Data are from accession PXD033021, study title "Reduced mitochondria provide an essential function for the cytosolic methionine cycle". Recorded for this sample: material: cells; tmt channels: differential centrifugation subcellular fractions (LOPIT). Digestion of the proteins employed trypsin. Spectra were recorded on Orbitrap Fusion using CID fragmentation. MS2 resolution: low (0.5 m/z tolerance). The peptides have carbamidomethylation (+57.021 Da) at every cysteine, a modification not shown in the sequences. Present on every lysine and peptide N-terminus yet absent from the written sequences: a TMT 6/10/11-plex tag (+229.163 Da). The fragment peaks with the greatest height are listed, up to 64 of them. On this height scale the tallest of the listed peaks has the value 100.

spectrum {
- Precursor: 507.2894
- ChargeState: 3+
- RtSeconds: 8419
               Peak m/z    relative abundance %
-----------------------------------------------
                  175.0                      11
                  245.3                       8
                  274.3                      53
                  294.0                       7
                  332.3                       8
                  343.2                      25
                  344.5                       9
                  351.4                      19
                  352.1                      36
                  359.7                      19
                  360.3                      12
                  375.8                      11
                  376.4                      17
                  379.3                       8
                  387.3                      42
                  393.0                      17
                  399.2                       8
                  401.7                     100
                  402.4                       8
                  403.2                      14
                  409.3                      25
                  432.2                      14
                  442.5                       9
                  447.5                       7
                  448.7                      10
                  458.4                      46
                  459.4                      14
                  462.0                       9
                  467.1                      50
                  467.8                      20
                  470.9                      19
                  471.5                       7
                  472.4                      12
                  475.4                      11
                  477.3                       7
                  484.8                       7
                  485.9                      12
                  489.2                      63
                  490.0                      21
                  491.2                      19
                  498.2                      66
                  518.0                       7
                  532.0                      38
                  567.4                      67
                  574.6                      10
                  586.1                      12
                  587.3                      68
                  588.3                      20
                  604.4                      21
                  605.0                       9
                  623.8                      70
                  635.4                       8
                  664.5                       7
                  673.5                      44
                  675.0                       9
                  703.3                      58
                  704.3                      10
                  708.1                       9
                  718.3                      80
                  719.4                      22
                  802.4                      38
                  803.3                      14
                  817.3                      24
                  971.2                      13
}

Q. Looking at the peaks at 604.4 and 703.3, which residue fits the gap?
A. The peaks are 98.9 apart, matching valine (V) with residue mass 99.1.

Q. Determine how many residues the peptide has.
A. 12 residues.

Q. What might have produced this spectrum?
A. {"AMATVVMEALVR": 0.99}

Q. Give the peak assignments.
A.
401.7  b6++
718.3  y6
623.8  b10++
587.3  y5
567.4  b9++
703.3  b5
274.3  y2
467.1  b7++
458.4  y4 or b7-H2O++
673.5  b11++
387.3  y3
802.4  b6
532.0  b8++
409.3  y7++
817.3  y7
719.4  y6 isotope
604.4  b4
588.3  y5 isotope
359.7  y6++
432.2  b2
803.3  b6 isotope
475.4  a3
175.0  y1
704.3  b5 isotope
664.5  b11-H2O++
294.0  y5++